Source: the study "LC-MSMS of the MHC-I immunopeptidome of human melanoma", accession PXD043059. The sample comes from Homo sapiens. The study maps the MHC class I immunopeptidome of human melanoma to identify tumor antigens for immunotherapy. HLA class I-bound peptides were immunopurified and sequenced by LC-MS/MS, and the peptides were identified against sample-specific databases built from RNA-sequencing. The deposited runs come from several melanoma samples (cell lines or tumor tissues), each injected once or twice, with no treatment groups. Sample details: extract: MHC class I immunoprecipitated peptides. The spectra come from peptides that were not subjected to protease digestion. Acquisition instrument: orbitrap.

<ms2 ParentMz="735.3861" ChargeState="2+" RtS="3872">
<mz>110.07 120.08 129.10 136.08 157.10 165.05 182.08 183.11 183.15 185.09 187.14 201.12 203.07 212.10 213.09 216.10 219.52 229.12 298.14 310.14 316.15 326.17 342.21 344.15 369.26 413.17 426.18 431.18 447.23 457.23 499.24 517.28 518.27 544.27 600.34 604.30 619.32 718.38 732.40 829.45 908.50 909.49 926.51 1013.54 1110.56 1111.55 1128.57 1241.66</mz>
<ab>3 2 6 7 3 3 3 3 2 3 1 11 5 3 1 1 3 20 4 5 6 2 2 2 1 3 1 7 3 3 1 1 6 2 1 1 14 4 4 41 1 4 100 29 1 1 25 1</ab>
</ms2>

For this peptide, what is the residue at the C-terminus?
G (glycine).

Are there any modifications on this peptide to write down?
No, none to report.

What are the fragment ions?
y4: 447.23
y5: 518.27
y6: 619.32
y7: 732.40
y8: 829.45
y9: 926.51
y10: 1013.54
y11: 1128.57
y12: 1241.66
b2: 229.12
b3: 342.21
b4: 457.23
b5: 544.27
y9-H2O: 908.50
y9-NH3: 909.49
y11-H2O: 1110.56
y11-NH3: 1111.55
a2: 201.12
internal SP-CO: 157.10
internal SP: 185.09
internal DS: 203.07
internal NT: 216.10
internal IDS-H2O: 298.14
internal IDS: 316.15
internal DID: 344.15
internal DIDS: 431.18

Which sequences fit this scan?
1) LDIDSPPITARNTG	99%

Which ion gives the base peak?
m/z: 926.51 | Ion: y9 | Description: the last 9 residues (PPITARNTG), charge 1+

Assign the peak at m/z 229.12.
m/z 229.12 is due to b2, that is, the first 2 residues (LD), charge 1+.

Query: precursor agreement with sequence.
The calculated m/z comes out at 735.3834, for an error of +3.7 ppm.